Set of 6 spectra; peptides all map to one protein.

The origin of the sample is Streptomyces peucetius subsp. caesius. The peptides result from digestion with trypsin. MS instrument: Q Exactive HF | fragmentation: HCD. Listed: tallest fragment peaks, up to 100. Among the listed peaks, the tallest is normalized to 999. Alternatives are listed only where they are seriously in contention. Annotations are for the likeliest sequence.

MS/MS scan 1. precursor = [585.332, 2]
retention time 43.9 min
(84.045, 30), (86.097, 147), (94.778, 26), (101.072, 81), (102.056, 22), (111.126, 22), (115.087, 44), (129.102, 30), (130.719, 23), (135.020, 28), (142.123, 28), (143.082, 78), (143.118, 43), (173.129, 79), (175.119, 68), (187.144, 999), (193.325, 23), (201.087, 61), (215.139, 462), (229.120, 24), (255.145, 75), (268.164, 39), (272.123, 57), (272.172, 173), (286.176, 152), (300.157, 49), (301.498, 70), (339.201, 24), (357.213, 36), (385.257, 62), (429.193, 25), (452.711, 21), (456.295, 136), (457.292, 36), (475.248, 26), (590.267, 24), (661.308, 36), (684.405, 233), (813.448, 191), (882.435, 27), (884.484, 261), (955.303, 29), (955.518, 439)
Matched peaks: [(175.119, "y1 +R"), (272.172, "y2 +P"), (385.257, "y3 +I"), (456.295, "y4 +A"), (684.405, "y6 +VE"), (813.448, "y7 +E"), (884.484, "y8 +A"), (955.518, "y9 +A"), (215.139, "b2 +TL"), (286.176, "b3 +A"), (357.213, "b4 +A"), (255.145, "y2-NH3"), (268.164, "b3-H2O"), (339.201, "b4-H2O"), (187.144, "a2"), (115.087, "internal AA-CO"), (143.082, "internal AA"), (201.087, "internal AE"), (229.120, "internal EV"), (272.123, "internal AAE"), (300.157, "internal AEV"), (84.045, "immonium E-H2O"), (86.097, "immonium L/I"), (102.056, "immonium E")]
Peptide call: TLAAEVEAIPR [99%]

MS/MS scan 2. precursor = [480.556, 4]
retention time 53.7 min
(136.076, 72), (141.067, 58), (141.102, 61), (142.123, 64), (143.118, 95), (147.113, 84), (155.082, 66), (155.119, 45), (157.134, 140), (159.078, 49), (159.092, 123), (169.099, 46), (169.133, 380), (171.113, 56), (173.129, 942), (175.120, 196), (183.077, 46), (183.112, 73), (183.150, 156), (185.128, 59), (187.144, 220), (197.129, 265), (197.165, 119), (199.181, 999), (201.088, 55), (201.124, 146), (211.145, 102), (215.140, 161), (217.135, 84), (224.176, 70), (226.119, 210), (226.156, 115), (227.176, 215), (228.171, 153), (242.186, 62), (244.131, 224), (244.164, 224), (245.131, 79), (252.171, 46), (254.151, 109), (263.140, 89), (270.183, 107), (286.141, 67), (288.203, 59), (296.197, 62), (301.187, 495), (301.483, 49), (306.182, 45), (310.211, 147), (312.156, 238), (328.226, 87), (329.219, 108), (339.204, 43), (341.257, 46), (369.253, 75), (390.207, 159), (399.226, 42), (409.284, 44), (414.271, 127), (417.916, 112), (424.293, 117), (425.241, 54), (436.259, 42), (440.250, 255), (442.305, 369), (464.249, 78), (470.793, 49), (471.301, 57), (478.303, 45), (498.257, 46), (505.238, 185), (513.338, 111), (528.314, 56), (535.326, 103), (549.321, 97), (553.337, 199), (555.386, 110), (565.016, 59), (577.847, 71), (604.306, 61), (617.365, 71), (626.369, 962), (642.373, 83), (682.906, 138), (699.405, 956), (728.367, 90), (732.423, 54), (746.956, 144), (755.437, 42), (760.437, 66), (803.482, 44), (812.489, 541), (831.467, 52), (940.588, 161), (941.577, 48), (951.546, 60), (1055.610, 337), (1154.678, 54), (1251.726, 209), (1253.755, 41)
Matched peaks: [(147.113, "y1 +K"), (244.164, "y2 +P"), (301.187, "y3 +G"), (414.271, "y4 +I"), (513.338, "y5 +V"), (642.373, "y6 +E"), (699.405, "y7 +G"), (812.489, "y8 +I"), (940.588, "y9 +K"), (470.793, "y9++"), (1055.610, "y10 +D"), (528.314, "y10++"), (1154.678, "y11 +V"), (577.847, "y11++"), (1251.726, "y12 +P"), (626.369, "y12++"), (417.916, "y12+++"), (682.906, "y13++ +I"), (746.956, "y14++ +K"), (565.016, "y16+++ +TV"), (227.176, "b2 +II"), (328.226, "b3 +T"), (555.386, "b5 +VK"), (226.156, "y2-H2O"), (617.365, "y12-H2O++"), (310.211, "b3-H2O"), (409.284, "b4-H2O"), (424.293, "b8-NH3++"), (199.181, "a2"), (143.118, "internal IG-CO"), (155.082, "internal GP"), (169.133, "internal PV-CO"), (171.113, "internal IG"), (173.129, "internal TV-CO"), (183.112, "internal TV-H2O"), (183.150, "internal IP-CO"), (187.144, "internal IT-CO"), (197.129, "internal PV"), (201.124, "internal TV"), (211.145, "internal IP"), (215.140, "internal IT"), (228.171, "internal VK"), (242.186, "internal KI"), (244.131, "internal DK"), (270.183, "internal VIG"), (286.141, "internal GEV"), (312.156, "internal PVD"), (329.219, "internal TVK"), (341.257, "internal VKI"), (399.226, "internal IGEV"), (425.241, "internal IPVD"), (440.250, "internal PVDK"), (442.305, "internal ITVK"), (553.337, "internal PVDKI")]
Peptide call: IITVKIPVDKIGEVIGPK [99%]

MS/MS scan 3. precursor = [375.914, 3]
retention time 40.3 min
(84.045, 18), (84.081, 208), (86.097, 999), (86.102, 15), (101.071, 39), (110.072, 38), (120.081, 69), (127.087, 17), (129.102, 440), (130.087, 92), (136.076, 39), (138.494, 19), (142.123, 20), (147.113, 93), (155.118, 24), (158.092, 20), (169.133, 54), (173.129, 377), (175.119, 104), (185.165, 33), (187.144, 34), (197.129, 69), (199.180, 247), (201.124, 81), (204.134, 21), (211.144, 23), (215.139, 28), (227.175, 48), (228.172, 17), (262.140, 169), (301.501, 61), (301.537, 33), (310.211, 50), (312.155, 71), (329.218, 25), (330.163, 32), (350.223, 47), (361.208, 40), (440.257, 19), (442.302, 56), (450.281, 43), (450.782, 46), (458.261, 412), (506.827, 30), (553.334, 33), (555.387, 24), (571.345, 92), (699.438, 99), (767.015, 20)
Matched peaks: [(147.113, "y1 +K"), (262.140, "y2 +D"), (361.208, "y3 +V"), (458.261, "y4 +P"), (571.345, "y5 +I"), (699.438, "y6 +K"), (350.223, "y6++"), (450.281, "y8++ +TV"), (506.827, "y9++ +I"), (227.175, "b2 +II"), (555.387, "b5 +TVK"), (129.102, "y1-H2O"), (130.087, "y1-NH3"), (553.334, "y5-H2O"), (310.211, "b3-H2O"), (199.180, "a2"), (169.133, "internal PV-CO"), (173.129, "internal TV-CO"), (187.144, "internal IT-CO"), (197.129, "internal PV"), (201.124, "internal TV"), (211.144, "internal IP"), (215.139, "internal IT"), (228.172, "internal VK"), (312.155, "internal PVD"), (329.218, "internal TVK"), (442.302, "internal ITVK"), (84.081, "immonium K-NH3"), (86.097, "immonium L/I"), (450.782, "y8++ 13C")]
Peptide call: IITVKIPVDK [99%]

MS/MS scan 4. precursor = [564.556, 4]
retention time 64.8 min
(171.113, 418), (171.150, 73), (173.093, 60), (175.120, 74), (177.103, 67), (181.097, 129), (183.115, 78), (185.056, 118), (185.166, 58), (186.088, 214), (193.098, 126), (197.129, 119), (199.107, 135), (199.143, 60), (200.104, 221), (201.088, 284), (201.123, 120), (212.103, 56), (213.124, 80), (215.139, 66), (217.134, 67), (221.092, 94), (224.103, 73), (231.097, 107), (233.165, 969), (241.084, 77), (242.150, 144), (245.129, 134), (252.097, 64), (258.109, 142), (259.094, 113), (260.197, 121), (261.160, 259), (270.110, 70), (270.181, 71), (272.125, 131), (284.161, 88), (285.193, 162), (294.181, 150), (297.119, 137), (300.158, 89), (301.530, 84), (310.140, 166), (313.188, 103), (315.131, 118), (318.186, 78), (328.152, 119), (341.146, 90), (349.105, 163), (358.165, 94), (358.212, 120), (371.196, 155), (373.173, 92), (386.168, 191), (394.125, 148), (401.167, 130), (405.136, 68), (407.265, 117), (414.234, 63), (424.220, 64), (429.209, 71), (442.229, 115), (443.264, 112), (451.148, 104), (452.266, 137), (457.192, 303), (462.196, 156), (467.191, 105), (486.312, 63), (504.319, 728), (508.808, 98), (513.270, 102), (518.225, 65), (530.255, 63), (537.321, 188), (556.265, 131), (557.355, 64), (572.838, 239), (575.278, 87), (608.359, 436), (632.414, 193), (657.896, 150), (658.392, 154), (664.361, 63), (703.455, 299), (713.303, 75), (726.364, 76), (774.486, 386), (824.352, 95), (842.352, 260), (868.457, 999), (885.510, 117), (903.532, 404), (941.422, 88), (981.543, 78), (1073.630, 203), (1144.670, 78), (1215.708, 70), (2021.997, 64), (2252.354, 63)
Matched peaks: [(260.197, "y2 +IK"), (407.265, "y3 +F"), (504.319, "y4 +P"), (632.414, "y5 +K"), (703.455, "y6 +A"), (774.486, "y7 +A"), (903.532, "y8 +E"), (452.266, "y8++"), (508.808, "y9++ +L"), (1073.630, "y10 +G"), (537.321, "y10++"), (1144.670, "y11 +A"), (572.838, "y11++"), (1215.708, "y12 +A"), (608.359, "y12++"), (657.896, "y13++ +V"), (186.088, "b3 +GGA"), (315.131, "b4 +E"), (386.168, "b5 +A"), (713.303, "b8 +PTE"), (842.352, "b9 +E"), (941.422, "b10 +V"), (885.510, "y8-H2O"), (443.264, "y8-H2O++"), (297.119, "b4-H2O"), (824.352, "b9-H2O"), (200.104, "internal AAG"), (242.150, "internal VAA"), (258.109, "internal GAE"), (270.181, "internal VVA"), (272.125, "internal AEA"), (300.158, "internal GLE"), (310.140, "internal PTE-H2O"), (313.188, "internal AAGL"), (328.152, "internal PTE"), (358.212, "internal PFI"), (371.196, "internal AGLE"), (457.192, "internal PTEE"), (556.265, "internal PTEEV"), (658.392, "y13++ 13C")]
Peptide call: GGAEAPTEEVVAAGLEAAKPFIK [99%]

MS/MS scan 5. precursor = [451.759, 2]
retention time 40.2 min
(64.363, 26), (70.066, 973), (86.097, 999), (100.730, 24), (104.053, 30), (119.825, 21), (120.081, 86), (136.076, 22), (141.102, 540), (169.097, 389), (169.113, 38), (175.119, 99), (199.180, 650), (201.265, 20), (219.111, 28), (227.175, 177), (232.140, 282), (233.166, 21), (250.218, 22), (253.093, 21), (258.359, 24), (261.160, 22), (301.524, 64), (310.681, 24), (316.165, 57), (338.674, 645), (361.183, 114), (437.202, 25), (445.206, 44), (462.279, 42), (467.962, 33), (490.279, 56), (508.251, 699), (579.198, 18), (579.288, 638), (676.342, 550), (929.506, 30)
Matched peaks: [(175.119, "y1 +R"), (232.140, "y2 +G"), (361.183, "y3 +E"), (508.251, "y4 +F"), (579.288, "y5 +A"), (676.342, "y6 +P"), (338.674, "y6++"), (227.175, "b2 +LL"), (199.180, "a2"), (141.102, "internal PA-CO"), (169.097, "internal PA"), (219.111, "internal AF"), (316.165, "internal PAF"), (445.206, "internal PAFE"), (70.066, "immonium P"), (86.097, "immonium L/I"), (120.081, "immonium F")]
Peptide call: LLPAFEGR [99%]

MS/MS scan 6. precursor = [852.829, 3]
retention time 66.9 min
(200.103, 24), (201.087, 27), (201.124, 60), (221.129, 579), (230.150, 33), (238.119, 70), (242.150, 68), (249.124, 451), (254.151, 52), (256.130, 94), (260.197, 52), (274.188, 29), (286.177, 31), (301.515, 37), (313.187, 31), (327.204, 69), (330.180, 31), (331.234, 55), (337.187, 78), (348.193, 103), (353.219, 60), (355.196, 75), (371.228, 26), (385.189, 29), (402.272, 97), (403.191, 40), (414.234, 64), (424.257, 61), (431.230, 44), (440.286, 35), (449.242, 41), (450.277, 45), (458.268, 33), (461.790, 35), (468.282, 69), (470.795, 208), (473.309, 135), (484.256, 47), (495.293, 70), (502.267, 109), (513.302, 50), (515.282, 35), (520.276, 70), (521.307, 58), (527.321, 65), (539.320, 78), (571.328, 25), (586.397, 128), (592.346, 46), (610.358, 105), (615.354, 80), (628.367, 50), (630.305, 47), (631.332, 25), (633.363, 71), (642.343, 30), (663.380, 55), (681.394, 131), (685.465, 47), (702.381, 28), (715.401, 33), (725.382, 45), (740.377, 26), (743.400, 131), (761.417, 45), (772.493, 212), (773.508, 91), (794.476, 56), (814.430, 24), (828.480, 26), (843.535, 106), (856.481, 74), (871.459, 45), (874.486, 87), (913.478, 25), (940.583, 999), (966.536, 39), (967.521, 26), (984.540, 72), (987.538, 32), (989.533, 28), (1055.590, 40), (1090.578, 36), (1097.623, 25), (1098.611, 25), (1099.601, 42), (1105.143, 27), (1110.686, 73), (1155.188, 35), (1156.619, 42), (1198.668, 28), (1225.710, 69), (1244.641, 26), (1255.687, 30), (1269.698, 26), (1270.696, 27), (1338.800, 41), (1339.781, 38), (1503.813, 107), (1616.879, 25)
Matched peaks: [(260.197, "y2 +LK"), (331.234, "y3 +A"), (402.272, "y4 +A"), (473.309, "y5 +A"), (586.397, "y6 +L"), (685.465, "y7 +V"), (772.493, "y8 +S"), (843.535, "y9 +A"), (940.583, "y10 +P"), (470.795, "y10++"), (1110.686, "y12 +GI"), (1225.710, "y13 +D"), (1338.800, "y14 +L"), (1105.143, "y22++"), (249.124, "b2 +TF"), (348.193, "b3 +V"), (449.242, "b4 +T"), (520.276, "b5 +A"), (633.363, "b6 +L"), (761.417, "b7 +Q"), (989.533, "b9 +LD"), (1090.578, "b10 +T"), (1503.813, "b14"), (1616.879, "b15 +I"), (461.790, "y10-H2O++"), (330.180, "b3-H2O"), (431.230, "b4-H2O"), (502.267, "b5-H2O"), (615.354, "b6-H2O"), (221.129, "a2"), (201.124, "internal VT"), (230.150, "internal TK"), (238.119, "internal PAS-H2O"), (242.150, "internal LQ"), (256.130, "internal PAS"), (286.177, "internal TAL"), (313.187, "internal ALQ"), (327.204, "internal LAAA"), (355.196, "internal PASV"), (371.228, "internal ASVL"), (414.234, "internal TALQ"), (468.282, "internal PASVL"), (539.320, "internal PASVLA")]
Peptide call: TFVTALQLDTKLDGIPASVLAAALK [99%]

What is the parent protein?
Polyribonucleotide nucleotidyltransferase (pnp, A0ABY6IDH1).

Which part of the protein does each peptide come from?
GGAEAPTEEVVAAGLEAAKPFIK (215-237), LLPAFEGR (306-313), TLAAEVEAIPR (350-360), TFVTALQLDTKLDGIPASVLAAALK (528-552), IITVKIPVDK (582-591), IITVKIPVDKIGEVIGPK (582-599).

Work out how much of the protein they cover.
85 of 738 residues, which is 12%.